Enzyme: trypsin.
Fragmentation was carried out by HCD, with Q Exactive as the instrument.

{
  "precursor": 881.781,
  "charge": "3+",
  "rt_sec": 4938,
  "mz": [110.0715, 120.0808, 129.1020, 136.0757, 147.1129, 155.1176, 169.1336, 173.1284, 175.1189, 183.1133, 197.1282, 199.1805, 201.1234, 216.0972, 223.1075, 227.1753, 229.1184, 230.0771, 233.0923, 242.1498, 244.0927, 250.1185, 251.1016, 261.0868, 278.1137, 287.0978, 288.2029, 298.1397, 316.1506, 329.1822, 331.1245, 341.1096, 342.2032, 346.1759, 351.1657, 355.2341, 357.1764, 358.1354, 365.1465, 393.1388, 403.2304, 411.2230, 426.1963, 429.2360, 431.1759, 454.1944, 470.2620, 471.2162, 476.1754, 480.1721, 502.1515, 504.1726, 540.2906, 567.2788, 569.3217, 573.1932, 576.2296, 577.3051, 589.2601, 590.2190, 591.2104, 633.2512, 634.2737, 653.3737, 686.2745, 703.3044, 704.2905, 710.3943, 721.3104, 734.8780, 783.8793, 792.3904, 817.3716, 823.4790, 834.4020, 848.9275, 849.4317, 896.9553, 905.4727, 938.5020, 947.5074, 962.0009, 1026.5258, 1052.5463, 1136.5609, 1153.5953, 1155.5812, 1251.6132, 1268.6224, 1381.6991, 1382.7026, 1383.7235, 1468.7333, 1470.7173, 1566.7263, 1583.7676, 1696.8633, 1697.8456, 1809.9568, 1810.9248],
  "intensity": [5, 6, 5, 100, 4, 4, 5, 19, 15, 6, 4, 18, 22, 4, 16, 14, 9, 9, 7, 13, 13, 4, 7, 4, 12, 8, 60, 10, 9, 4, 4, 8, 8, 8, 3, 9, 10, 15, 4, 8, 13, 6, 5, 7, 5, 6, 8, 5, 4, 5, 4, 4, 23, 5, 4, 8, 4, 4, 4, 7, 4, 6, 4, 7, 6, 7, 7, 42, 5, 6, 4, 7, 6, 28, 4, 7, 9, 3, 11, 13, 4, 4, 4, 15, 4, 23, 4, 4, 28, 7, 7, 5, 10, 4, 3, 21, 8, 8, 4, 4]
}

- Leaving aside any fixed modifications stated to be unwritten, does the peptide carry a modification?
  No modification to report.

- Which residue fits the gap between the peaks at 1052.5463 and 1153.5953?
  Subtraction gives 101.0490, which matches the residue mass of threonine (T) (101.0477).

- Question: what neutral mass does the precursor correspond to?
  In daltons, 2642.321, from (m/z − 1.00728) × 3.

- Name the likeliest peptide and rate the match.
  1. LSYNDGAILIDSLDTNDIGLHDLR	99%

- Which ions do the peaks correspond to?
  y1: 175.12
y2: 288.20
y3: 403.23
y4: 540.29
y5: 653.37
y6: 710.39
y7: 823.48
y8: 938.50
y9: 1052.55
y10: 1153.60
y10++: 577.31
y11: 1268.62
y12: 1381.70
y13: 1468.73
y13++: 734.88
y14: 1583.77
y14++: 792.39
y15: 1696.86
y15++: 848.93
y16: 1809.96
y16++: 905.47
y17++: 962.00
b2: 201.12
b7: 721.31
b8: 834.40
y10-NH3: 1136.56
y11-NH3: 1251.61
y14-NH3: 1566.73
y14-NH3++: 783.88
y16-NH3++: 896.96
b2-H2O: 183.11
b3-H2O: 346.18
b5-NH3: 576.23
b6-NH3: 633.25
b7-H2O: 703.30
b7-NH3: 704.29
b8-NH3: 817.37
a2: 173.13
int. IL-CO: 199.18
int. TN: 216.10
int. SY-CO: 223.11
int. IL: 227.18
int. ID: 229.12
int. ND: 230.08
int. SY-H2O: 233.09
int. GAI: 242.15
int. DGA: 244.09
int. YN-CO: 250.12
int. SY: 251.10
int. YN: 278.11
int. NDG: 287.10
int. IDS-H2O: 298.14
int. IDS: 316.15
int. DTN: 331.12
int. LID: 342.20
int. GAIL: 355.23
int. DGAI: 357.18
int. NDGA: 358.14
int. SYN: 365.15
int. YND: 393.14
int. LIDS: 429.24
int. DSLD: 431.18
int. SYND: 480.17
imm. H: 110.07
imm. Y: 136.08
y15++ isotope: 849.43
y12 isotope: 1382.70

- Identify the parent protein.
  Uncharacterized protein, isoform C (CG10441, X2JAE9), residues 1007 to 1030; it is shared, with other genes numbering 1.

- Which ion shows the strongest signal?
  Peak at m/z 136.0757, assigned imm. Y: the immonium ion of tyrosine.

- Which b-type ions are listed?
  b2, b7 and b8.